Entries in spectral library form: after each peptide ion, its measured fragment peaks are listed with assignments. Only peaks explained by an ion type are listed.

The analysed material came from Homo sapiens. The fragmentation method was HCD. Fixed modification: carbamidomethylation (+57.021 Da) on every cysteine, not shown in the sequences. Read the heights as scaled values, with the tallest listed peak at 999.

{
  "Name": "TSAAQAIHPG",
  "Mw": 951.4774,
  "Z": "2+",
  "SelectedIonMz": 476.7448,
  "ions": [[851.423, 129, "y(9)"], [764.403, 702, "y(8)"], [693.363, 609, "y(7)"], [622.323, 389, "y(6)"], [605.298, 173, "y(6)-NH3"], [494.271, 361, "y(5)"], [423.230, 118, "y(4)"], [322.186, 156, "internal AIH"], [310.150, 680, "y(3)"], [292.139, 96, "y(3)-H2O"], [271.141, 94, "internal AAQ"], [260.122, 199, "b(3)"], [251.150, 145, "internal IH"], [242.112, 739, "b(3)-H2O"], [189.086, 685, "b(2)"], [173.092, 642, "y(2)"], [171.076, 572, "b(2)-H2O"], [161.092, 999, "a(2)"], [143.081, 335, "internal AA"], [110.071, 441, "immonium H"]]
}
Assignment confidence: 0.99

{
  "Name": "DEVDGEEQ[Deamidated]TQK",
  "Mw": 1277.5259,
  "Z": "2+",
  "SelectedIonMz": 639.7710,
  "ions": [[1034.468, 127, "y(9)"], [1016.446, 20, "y(9)-H2O"], [935.396, 430, "y(8)"], [917.385, 60, "y(8)-H2O"], [820.367, 281, "y(7)"], [802.357, 25, "y(7)-H2O"], [763.347, 39, "y(6)"], [634.305, 126, "y(5)"], [616.297, 33, "y(5)-H2O"], [505.263, 88, "y(4)"], [487.251, 44, "y(4)-H2O"], [445.159, 26, "internal GEEQ[Deamidated]"], [431.143, 41, "internal DGEE"], [376.219, 207, "y(3)"], [344.146, 35, "b(3)"], [326.134, 23, "b(3)-H2O"], [316.114, 20, "internal GEE"], [302.099, 66, "internal DGE"], [284.087, 24, "internal DGE-H2O"], [275.172, 83, "y(2)"], [272.124, 17, "internal VDG"], [259.093, 63, "internal EE"], [258.144, 109, "y(2)-NH3"], [257.161, 59, "y(2)-H2O"], [245.077, 937, "b(2)"], [241.082, 33, "internal EE-H2O"], [230.114, 58, "internal TQ"], [217.082, 999, "a(2)"], [215.103, 53, "internal VD"], [187.108, 45, "internal VD-CO"], [187.072, 38, "internal GE"], [159.077, 19, "internal GE-CO"], [147.113, 72, "y(1)"], [130.087, 41, "y(1)-NH3"], [129.103, 72, "y(1)-H2O"], [102.055, 104, "immonium E"]]
}
Assignment confidence: 0.99

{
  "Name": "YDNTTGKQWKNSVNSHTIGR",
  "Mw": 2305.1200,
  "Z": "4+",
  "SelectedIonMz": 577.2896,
  "ions": [[1084.551, 67, "y(10)"], [970.508, 51, "y(9)"], [906.978, 47, "y(16)++"], [856.454, 35, "y(15)++"], [784.407, 160, "y(7)"], [755.386, 37, "y(13)-NH3++"], [715.026, 44, "y(19)+++"], [699.866, 29, "y(12)++"], [676.684, 40, "y(18)+++"], [670.363, 68, "y(6)"], [638.670, 50, "y(17)+++"], [606.827, 53, "y(11)++"], [604.988, 69, "y(16)+++"], [583.331, 63, "y(5)"], [571.305, 47, "y(15)+++"], [542.778, 46, "y(10)++"], [485.757, 30, "y(9)++"], [446.273, 155, "y(4)"], [345.225, 60, "y(3)"], [292.169, 30, "y(5)++"], [279.098, 124, "b(2)"], [251.103, 134, "a(2)"], [232.140, 41, "y(2)"], [230.077, 39, "internal DN"], [216.098, 38, "internal NT"], [202.082, 29, "internal NS"], [187.108, 38, "internal SV"], [186.124, 40, "internal GK"], [175.119, 64, "y(1)"], [159.113, 73, "internal SV-CO"], [159.092, 50, "immonium W"], [136.076, 999, "immonium Y"], [110.072, 234, "immonium H"], [101.072, 35, "immonium Q"]]
}
Assignment confidence: 0.99